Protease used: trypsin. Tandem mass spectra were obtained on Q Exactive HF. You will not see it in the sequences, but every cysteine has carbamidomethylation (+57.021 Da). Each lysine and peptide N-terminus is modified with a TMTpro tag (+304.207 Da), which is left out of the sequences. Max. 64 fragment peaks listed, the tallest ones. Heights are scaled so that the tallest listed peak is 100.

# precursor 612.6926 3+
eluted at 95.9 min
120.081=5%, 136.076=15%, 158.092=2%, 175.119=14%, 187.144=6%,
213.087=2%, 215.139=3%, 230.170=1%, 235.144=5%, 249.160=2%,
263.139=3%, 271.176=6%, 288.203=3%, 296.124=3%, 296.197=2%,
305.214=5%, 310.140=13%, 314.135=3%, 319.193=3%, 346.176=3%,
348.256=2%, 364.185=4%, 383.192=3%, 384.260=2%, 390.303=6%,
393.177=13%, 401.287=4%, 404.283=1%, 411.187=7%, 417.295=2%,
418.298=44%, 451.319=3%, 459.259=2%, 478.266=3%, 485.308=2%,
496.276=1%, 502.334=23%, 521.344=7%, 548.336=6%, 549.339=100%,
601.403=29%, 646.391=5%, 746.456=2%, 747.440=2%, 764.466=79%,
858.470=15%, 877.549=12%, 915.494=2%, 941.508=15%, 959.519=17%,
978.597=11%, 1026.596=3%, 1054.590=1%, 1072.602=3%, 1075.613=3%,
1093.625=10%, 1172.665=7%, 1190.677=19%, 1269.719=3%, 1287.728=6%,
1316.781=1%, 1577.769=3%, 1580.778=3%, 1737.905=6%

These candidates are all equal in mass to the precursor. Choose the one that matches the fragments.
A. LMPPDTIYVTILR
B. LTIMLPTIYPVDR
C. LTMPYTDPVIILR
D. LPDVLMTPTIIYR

Candidate A, LMPPDTIYVTILR. Matched b and y fragment ions: 17 for A, 2 for B, 5 for C and 2 for D.

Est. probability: 0.99
Ions assigned:
- 136.076: Imm-Y
- 158.092: y1-NH3
- 175.119: y1
- 187.144: int(TI-CO)
- 213.087: int(PD)
- 215.139: int(TI)
- 235.144: int(YV-CO)
- 263.139: int(YV)
- 271.176: y2-NH3
- 288.203: y2
- 296.124: int(PDT-H2O)
- 305.214: cleaved tag
- 310.140: int(PPD)
- 314.135: int(PDT)
- 346.176: int(YVT-H2O)
- 364.185: int(YVT)
- 384.260: y3-NH3
- 390.303: a1
- 401.287: y3
- 411.187: int(PPDT)
- 418.298: b1
- 485.308: y4-NH3
- 502.334: y4
- 521.344: a2
- 549.339: b2
- 601.403: y5
- 646.391: b3
- 746.456: y6-H2O
- 747.440: y6-NH3
- 764.466: y6
- 858.470: b5
- 877.549: y7
- 941.508: b6-H2O
- 959.519: b6
- 978.597: y8
- 1054.590: b7-H2O
- 1072.602: b7
- 1075.613: y9-H2O
- 1093.625: y9
- 1172.665: y10-H2O
- 1190.677: y10
- 1269.719: y11-H2O
- 1287.728: y11